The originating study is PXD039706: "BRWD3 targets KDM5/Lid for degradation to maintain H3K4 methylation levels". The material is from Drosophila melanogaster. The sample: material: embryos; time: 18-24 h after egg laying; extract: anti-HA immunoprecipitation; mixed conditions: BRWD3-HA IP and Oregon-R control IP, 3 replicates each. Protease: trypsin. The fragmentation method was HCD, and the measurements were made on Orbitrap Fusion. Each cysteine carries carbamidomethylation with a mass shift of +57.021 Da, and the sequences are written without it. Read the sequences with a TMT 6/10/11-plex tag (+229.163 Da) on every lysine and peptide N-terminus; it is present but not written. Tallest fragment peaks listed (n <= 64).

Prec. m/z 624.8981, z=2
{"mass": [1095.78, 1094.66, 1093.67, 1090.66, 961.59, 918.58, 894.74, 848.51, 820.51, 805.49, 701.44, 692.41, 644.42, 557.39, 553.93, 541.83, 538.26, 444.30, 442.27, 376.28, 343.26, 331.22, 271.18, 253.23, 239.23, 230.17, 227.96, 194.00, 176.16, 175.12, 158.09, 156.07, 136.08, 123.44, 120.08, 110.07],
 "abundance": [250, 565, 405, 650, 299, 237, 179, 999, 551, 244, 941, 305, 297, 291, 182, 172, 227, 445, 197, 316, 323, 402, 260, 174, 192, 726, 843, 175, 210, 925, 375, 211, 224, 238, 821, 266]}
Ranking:
1) TILSGFIIR	firm
Modifications: only the fixed ones; Elemental formula: C56[13C]4H102N13[15N]O14; Intensity explained: 58%
Ion assignments: 175.12 [y1+]; 692.41 [y6+]; 805.49 [y7+]; 918.58 [y8+]; 331.22 [b1+]; 444.30 [b2+]; 557.39 [b3+]; 644.42 [b4+]; 701.44 [b5+]; 848.51 [b6+]; 961.59 [b7+]; 158.09 [y1-NH3+]; 271.18 [y2-NH3+]; 820.51 [a6+]; 120.08 [Imm-F]; 230.17 [tag ion]